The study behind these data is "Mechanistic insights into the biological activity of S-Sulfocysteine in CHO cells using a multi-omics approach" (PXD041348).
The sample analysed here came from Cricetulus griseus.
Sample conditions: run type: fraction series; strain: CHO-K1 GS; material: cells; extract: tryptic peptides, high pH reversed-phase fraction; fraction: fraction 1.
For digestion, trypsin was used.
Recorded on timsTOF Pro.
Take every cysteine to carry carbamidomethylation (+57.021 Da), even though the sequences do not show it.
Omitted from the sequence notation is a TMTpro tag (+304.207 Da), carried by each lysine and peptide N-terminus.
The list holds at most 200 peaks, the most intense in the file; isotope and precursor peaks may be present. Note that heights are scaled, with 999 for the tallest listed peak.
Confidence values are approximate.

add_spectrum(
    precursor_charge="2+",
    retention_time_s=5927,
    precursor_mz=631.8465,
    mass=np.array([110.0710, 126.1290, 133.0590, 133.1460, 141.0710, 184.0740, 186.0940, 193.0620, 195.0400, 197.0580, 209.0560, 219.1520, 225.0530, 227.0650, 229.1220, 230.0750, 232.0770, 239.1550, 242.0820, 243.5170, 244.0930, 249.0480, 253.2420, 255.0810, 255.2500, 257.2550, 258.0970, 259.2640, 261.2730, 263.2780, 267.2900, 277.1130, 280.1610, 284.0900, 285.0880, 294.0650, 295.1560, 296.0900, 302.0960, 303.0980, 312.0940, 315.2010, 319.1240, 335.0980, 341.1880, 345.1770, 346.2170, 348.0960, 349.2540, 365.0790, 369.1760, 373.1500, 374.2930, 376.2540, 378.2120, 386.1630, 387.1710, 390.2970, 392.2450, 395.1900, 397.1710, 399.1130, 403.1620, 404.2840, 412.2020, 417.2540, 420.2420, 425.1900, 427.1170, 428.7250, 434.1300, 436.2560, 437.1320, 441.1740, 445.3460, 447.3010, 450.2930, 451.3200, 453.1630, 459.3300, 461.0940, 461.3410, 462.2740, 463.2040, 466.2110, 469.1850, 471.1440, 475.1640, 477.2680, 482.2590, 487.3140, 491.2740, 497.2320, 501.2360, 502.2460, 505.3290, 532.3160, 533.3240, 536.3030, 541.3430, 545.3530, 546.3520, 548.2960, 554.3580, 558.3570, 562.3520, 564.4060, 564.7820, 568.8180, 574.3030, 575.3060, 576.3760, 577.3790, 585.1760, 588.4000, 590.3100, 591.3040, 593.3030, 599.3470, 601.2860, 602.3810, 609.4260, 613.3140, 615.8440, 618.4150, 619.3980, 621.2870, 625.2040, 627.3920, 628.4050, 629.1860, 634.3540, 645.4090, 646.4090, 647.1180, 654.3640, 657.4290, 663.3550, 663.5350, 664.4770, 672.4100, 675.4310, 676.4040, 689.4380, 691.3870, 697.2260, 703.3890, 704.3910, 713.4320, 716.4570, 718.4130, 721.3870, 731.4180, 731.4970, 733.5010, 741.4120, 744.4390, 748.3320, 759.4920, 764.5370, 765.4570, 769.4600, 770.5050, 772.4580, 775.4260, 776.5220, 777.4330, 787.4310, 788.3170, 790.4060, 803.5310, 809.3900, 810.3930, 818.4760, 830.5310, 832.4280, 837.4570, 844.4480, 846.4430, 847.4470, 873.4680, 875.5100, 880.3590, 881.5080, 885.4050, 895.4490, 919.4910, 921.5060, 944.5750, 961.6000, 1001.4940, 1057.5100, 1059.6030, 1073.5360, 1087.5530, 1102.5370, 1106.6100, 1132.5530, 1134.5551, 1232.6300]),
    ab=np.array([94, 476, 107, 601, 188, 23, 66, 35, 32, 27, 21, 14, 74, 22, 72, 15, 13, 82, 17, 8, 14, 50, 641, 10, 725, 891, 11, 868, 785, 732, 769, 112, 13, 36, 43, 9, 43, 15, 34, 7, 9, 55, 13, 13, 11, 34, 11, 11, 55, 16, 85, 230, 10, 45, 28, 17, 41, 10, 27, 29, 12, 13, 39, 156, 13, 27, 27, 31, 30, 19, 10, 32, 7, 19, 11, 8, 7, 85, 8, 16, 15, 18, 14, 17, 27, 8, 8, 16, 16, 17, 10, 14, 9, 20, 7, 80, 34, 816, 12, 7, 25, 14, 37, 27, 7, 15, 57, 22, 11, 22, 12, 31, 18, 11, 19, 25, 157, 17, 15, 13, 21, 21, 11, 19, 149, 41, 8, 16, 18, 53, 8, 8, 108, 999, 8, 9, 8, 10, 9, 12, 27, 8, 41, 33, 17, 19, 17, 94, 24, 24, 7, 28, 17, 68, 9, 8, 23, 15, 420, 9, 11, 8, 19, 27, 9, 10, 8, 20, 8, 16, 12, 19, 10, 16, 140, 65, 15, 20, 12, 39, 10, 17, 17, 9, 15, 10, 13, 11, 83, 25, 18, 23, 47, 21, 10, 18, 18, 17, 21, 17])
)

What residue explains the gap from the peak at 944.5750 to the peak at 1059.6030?
Subtraction gives 115.0280, which matches the residue mass of aspartate (D) (115.0269).

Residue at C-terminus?
Glycine (G)

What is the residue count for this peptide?
9 residues long.

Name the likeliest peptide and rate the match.
VEIIANDQG - 98%

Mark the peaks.
mz,ion
646.4090,b3
533.3240,b2
133.1460,tag reporter
126.1290,tag reporter
759.4920,b4
404.2840,b1
618.4150,a3
830.5310,b5
944.5750,b6
505.3290,a2
731.4970,a4
628.4050,b3-H2O
1059.6030,b7
302.0960,y3-NH3
319.1240,y3
303.0980,y3-NH3 13C

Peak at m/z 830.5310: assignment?
The peak at m/z 830.5310 belongs to b5, i.e. the first 5 residues (VEIIA), charge 1+.

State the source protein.
Endoplasmic reticulum chaperone BiP (HSPA5, G3I8R9), residues 50 to 58; it is shared, with other genes numbering 22.

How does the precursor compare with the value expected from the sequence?
-4.3 ppm, based on a calculated m/z of 631.8492.